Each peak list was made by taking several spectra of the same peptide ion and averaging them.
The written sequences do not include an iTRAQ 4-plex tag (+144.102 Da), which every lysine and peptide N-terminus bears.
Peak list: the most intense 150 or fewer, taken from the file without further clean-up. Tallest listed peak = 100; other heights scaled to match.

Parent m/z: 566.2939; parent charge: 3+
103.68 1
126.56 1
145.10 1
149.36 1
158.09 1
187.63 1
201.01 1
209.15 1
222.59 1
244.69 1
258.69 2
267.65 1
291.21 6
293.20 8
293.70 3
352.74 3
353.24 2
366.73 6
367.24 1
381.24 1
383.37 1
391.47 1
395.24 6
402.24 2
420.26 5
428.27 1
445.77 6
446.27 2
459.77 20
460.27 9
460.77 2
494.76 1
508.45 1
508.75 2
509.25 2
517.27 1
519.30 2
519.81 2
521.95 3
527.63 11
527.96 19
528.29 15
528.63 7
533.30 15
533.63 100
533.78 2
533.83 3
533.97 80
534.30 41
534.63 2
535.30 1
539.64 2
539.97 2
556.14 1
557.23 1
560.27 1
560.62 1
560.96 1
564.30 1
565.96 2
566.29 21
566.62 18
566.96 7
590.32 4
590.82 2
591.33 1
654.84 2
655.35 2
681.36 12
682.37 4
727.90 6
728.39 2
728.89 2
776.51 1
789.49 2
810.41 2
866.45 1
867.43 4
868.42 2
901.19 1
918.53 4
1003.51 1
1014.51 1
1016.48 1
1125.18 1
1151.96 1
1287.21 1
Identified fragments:
  209.15 b1++
  258.69 b2++
  267.65 y3++
  291.21 y1+
  293.20 b3-H3PO4++
  293.70 b3-H3PO4++ M+1
  366.73 b4-H3PO4++
  367.24 b4-H3PO4++ M+1
  395.24 b5-H3PO4++
  402.24 y2-H2O+
  420.26 y2+
  459.77 b6-H3PO4++
  460.27 b6-H3PO4++ M+1
  460.77 b6-H3PO4++ M+2
  508.75 b6++
  509.25 b6++ M+1
  517.27 y3-NH3+
  533.30 b7-H3PO4++
  533.63 precursor-H3PO4+++
  533.97 precursor-H3PO4+++ M+1
  534.30 precursor-H3PO4+++ M+2
  534.63 precursor-H3PO4+++ M+3
  560.62 precursor-NH3+++
  560.96 precursor-NH3+++ M+1
  566.29 precursor+++
  566.62 precursor+++ M+1
  566.96 precursor+++ M+2
  590.32 b8-H3PO4++
  590.82 b8-H3PO4++ M+1
  591.33 b8-H3PO4++ M+2
  654.84 b9-H3PO4++
  655.35 b9-H3PO4++ M+1
  681.36 y4+
  682.37 y4+ M+1
  810.41 y5+
  867.43 y6+
  868.42 y6+ M+1
  918.53 b6-H3PO4+
Proposed peptide: KVS[+79.9663]FGEFNEK
Assignment confidence: 99%
Mods: phosphorylation on S3
Molecular formula: C66[13C]9H118N16[15N]3O23P
Bond coverage: 8 of 9
Stretches of unproven order: S3-F4

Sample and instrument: In terms of species, the sample is from Plasmodium falciparum. Which fragmentation method? HCD.